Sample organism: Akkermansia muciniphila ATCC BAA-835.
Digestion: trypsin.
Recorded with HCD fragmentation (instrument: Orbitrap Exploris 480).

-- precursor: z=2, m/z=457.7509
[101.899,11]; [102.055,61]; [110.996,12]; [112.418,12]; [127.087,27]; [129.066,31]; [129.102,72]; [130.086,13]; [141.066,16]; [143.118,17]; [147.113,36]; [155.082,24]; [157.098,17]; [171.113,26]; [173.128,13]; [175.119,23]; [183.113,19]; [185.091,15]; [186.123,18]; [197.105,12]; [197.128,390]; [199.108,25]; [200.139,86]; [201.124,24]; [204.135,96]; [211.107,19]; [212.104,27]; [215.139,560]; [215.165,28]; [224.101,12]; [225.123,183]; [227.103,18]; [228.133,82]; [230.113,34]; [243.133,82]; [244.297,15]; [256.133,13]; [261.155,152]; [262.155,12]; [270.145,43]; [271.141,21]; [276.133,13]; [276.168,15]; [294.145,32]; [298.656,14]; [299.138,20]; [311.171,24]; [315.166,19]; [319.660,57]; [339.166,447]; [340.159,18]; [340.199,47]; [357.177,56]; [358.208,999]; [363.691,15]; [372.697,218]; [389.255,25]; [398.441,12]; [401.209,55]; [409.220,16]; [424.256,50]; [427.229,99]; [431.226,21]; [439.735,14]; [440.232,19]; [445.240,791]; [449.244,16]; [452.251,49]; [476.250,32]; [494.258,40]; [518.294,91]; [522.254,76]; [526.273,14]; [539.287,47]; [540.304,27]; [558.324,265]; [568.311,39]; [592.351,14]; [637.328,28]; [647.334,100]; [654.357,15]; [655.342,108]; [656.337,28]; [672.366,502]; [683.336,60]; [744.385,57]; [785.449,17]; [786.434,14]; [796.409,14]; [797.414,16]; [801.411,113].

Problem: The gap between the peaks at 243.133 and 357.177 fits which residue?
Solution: The gap comes to 114.044. The residue that fits is asparagine (N), residue mass 114.043.

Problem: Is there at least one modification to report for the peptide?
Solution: Modifications to report: none.

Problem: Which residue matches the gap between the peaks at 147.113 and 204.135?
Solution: Spacing 57.022 -> glycine (G), residue mass 57.021.

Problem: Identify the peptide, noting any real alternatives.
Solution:
- ELNLSPGGK	99%

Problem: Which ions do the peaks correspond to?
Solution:
147.113,y1
204.135,y2
261.155,y3
358.208,y4
445.240,y5
558.324,y6
672.366,y7
785.449,y8
243.133,b2
357.177,b3
129.102,y1-H2O
130.086,y1-NH3
186.123,y2-H2O
340.199,y4-H2O
427.229,y5-H2O
655.342,y7-NH3
225.123,b2-H2O
339.166,b3-H2O
452.251,b4-H2O
539.287,b5-H2O
102.055,a1
215.139,a2
449.244,precursor-NH3++
127.087,int(PG-CO)
155.082,int(PG)
157.098,int(SP-CO)
173.128,int(LS-CO)
183.113,int(LS-H2O)
185.091,int(SP)
200.139,int(LN-CO)
201.124,int(LS)
212.104,int(PGG)
228.133,int(LN)
315.166,int(NLS)
Likely co-fragmented peptide: LGPEEITR/2 at m/z 457.75, with b2 171.113, y1 175.119, y2 276.168, y4 518.294, y5 647.334, y6 744.385, y7 801.411